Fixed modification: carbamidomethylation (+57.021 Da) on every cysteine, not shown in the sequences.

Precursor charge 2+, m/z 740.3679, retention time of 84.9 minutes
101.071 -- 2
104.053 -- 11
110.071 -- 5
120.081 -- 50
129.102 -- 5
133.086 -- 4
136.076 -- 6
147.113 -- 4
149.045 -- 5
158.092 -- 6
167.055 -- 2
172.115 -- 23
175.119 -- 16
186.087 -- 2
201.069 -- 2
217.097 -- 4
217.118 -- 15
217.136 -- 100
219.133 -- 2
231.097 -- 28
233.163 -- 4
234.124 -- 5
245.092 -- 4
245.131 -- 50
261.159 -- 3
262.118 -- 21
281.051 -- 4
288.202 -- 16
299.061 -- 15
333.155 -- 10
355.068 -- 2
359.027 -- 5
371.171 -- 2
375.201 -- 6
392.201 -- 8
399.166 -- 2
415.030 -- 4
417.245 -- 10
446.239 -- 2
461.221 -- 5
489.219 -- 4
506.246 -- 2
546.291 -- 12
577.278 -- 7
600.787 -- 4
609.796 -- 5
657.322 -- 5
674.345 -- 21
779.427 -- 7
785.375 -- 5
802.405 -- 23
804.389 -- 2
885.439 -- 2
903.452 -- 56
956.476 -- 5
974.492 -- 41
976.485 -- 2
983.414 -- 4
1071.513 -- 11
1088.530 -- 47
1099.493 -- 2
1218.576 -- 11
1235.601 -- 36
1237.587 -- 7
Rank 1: MLFNATQQEELR
Conf.: near certain
Modified residues: none
Monoisotopic mass: 1478.7188 Da
Share of listed intensity explained: 78%
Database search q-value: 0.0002
Stretches of unproven order: M1-L2
Matched peaks:
101.071 -- 2 = immonium Q
104.053 -- 11 = immonium M
110.071 -- 5 = n/a
120.081 -- 50 = immonium F
129.102 -- 5 = n/a
133.086 -- 4 = n/a
136.076 -- 6 = n/a
147.113 -- 4 = n/a
149.045 -- 5 = n/a
158.092 -- 6 = y1-NH3
167.055 -- 2 = n/a
172.115 -- 23 = n/a
175.119 -- 16 = y1
186.087 -- 2 = int NA
201.069 -- 2 = n/a
217.097 -- 4 = n/a
217.118 -- 15 = n/a
217.136 -- 100 = a2
219.133 -- 2 = n/a
231.097 -- 28 = n/a
233.163 -- 4 = int LF-CO
234.124 -- 5 = int FN-CO
245.092 -- 4 = n/a
245.131 -- 50 = b2
261.159 -- 3 = int LF
262.118 -- 21 = int FN
281.051 -- 4 = n/a
288.202 -- 16 = y2
299.061 -- 15 = n/a
333.155 -- 10 = int FNA
355.068 -- 2 = n/a
359.027 -- 5 = n/a
371.171 -- 2 = n/a
375.201 -- 6 = int LFN
392.201 -- 8 = b3
399.166 -- 2 = n/a
415.030 -- 4 = n/a
417.245 -- 10 = y3
446.239 -- 2 = int LFNA
461.221 -- 5 = n/a
489.219 -- 4 = b4-NH3
506.246 -- 2 = b4
546.291 -- 12 = y4
577.278 -- 7 = b5
600.787 -- 4 = n/a
609.796 -- 5 = y10-NH3(2+)
657.322 -- 5 = y5-NH3
674.345 -- 21 = y5
779.427 -- 7 = n/a
785.375 -- 5 = y6-NH3
802.405 -- 23 = y6
804.389 -- 2 = n/a
885.439 -- 2 = y7-H2O
903.452 -- 56 = y7
956.476 -- 5 = y8-H2O
974.492 -- 41 = y8
976.485 -- 2 = n/a
983.414 -- 4 = n/a
1071.513 -- 11 = y9-NH3
1088.530 -- 47 = y9
1099.493 -- 2 = n/a
1218.576 -- 11 = y10-NH3
1235.601 -- 36 = y10
1237.587 -- 7 = n/a

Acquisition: Protein digestion was performed with trypsin. Tandem mass spectra were obtained on Q Exactive HF by means of HCD fragmentation.